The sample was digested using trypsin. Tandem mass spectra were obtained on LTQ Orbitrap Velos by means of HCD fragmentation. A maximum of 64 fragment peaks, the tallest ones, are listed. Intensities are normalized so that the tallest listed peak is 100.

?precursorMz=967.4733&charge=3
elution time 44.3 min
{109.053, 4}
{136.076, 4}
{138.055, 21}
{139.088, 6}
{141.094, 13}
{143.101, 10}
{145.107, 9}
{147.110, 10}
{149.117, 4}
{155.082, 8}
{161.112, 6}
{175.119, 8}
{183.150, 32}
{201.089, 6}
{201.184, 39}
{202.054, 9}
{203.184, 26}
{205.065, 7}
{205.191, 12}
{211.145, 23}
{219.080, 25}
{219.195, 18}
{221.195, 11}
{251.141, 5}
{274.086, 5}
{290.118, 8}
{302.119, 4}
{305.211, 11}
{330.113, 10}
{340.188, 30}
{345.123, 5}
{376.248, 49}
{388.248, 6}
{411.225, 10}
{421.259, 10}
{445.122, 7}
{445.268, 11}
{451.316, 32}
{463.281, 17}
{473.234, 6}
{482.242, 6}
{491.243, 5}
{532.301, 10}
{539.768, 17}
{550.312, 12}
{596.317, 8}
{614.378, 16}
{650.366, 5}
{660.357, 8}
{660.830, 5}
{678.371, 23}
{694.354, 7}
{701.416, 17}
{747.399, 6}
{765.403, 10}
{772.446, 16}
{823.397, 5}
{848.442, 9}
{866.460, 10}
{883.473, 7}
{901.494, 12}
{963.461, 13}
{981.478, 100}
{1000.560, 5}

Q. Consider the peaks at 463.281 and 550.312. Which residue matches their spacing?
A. Gap: 87.031 | Match: serine (S) | Residue mass: 87.032

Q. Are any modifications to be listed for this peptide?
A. Yes, the peptide bears an iTRAQ 8-plex tag on the N-terminus, oxidation on M12, oxidation on M14 and an iTRAQ 8-plex tag on K22.

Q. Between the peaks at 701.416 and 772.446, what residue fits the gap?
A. The spacing of 71.030 matches alanine (A), whose residue mass is 71.037.

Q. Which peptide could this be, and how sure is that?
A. (itraq8)-ASSQSTDPLEAM(ox)AM(ox)GSVEASYK(itraq8) - confident

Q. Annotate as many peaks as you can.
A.
y1	451.316
y2	614.378
y3	701.416
y4	772.446
y5	901.494
y6	1000.560
b1	376.248
b2	463.281
b3	550.312
b4	678.371
b5	765.403
b6	866.460
b7	981.478
y5-H2O	883.473
b2-H2O	445.268
b3-H2O	532.301
b4-H2O	660.357
b5-H2O	747.399
b6-H2O	848.442
b7-H2O	963.461
int(PL-CO)	183.150
int(EA)	201.089
int(M(ox)G)	205.065
int(PL)	211.145
int(AM(ox))	219.080
int(AM(ox)A)	290.118
int(PLE)	340.188
int(PLEA)	411.225
imm Y	136.076
whole tag	305.211